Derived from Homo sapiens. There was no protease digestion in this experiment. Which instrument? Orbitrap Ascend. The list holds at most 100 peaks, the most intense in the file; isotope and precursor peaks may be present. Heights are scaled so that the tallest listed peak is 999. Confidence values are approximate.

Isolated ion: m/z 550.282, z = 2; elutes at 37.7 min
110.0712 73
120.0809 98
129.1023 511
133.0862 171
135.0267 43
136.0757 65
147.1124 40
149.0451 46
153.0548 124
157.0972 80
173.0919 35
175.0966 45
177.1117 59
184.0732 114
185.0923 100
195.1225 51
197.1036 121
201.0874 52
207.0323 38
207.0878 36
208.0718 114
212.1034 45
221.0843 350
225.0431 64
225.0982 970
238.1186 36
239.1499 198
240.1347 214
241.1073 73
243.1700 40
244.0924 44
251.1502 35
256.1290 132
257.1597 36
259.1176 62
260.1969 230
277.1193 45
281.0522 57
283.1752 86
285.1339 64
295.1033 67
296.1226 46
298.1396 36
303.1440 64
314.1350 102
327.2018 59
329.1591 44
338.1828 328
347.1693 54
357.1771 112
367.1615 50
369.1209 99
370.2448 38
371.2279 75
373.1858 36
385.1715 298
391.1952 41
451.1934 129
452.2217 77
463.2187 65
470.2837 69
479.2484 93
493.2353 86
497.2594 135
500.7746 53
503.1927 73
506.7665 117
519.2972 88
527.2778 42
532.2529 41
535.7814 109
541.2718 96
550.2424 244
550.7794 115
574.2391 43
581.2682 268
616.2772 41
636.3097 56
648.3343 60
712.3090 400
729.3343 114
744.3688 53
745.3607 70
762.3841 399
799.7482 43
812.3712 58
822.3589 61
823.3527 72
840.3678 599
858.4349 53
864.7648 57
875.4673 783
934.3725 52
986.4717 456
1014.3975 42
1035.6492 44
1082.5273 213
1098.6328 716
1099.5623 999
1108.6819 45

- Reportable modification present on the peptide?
  No, none to report.

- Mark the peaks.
  1099.5623: prec | 225.0982: b2 | 875.4673: y7 | 840.3678: b7 | 712.3090: b6 | 762.3841: y6 | 338.1828: b3 | 581.2682: b5 | 260.1969: y2 | 197.1036: a2 | 506.7665: y8(2+) | 357.1771: internal INE | 541.2718: prec-H2O(2+) | 519.2972: y4 | 452.2217: b4 | 371.2279: y3-NH3 | 110.0712: imm. H | 503.1927: internal NEMQ | 745.3607: y6-NH3 | 822.3589: b7-H2O | 648.3343: y5 | 812.3712: a7 | 744.3688: y6-H2O | 858.4349: y7-NH3 | 243.1700: y2-NH3 | 370.2448: y3-H2O | 373.1858: y6-NH3(2+) | 207.0878: b2-H2O

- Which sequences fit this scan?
  SHINEMQKI - 0.99

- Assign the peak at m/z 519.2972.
  That's y4 at m/z 519.2972, in other words the last 4 residues (MQKI), charge 1+.